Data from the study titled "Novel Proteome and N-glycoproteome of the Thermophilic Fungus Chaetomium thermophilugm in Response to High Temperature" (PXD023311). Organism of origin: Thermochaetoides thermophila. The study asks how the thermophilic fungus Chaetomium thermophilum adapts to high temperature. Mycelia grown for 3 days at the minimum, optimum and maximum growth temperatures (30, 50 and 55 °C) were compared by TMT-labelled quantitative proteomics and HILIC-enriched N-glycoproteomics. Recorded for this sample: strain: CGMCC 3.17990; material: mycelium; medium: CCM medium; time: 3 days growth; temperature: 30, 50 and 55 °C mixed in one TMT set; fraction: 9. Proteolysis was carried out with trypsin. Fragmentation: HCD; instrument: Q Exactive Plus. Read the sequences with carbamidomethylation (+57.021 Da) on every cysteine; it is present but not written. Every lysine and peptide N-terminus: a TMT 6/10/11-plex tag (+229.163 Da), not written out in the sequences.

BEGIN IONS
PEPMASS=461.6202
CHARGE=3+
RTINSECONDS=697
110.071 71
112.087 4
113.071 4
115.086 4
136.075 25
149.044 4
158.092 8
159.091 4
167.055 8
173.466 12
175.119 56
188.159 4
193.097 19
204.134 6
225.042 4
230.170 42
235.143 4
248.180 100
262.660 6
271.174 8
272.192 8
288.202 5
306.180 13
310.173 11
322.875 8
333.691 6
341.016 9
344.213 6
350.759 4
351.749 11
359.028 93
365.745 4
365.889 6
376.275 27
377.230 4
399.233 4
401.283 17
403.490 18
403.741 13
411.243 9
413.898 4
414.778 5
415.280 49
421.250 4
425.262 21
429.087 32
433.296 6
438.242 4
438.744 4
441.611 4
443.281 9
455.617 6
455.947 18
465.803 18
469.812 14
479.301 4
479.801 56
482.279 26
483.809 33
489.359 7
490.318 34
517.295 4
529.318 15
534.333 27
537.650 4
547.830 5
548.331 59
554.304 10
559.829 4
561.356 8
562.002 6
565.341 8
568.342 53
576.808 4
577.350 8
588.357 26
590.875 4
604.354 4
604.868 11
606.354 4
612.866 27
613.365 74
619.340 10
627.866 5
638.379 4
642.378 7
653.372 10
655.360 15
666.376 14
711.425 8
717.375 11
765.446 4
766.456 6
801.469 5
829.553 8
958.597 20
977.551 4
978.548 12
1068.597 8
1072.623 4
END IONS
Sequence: KIEELHR
Conf.: uncertain
Lower-ranked matches: KLEELHR, outside chance; KLEEHLR, outside chance
Neutral mass: 1381.839 Da
Interpreted peaks, assuming the first: immonium H = 110.07; immonium R-NH3 = 112.09; y1-NH3 = 158.09; y1 = 175.12; whole tag = 230.17; b2++ = 350.76; b3++ = 415.28; y3 = 425.26; prec-H2O+++ = 455.62; prec-NH3+++ = 455.95; b4++ = 479.80; y4 = 554.30; b6++ = 604.87; b3 = 829.55; b4 = 958.60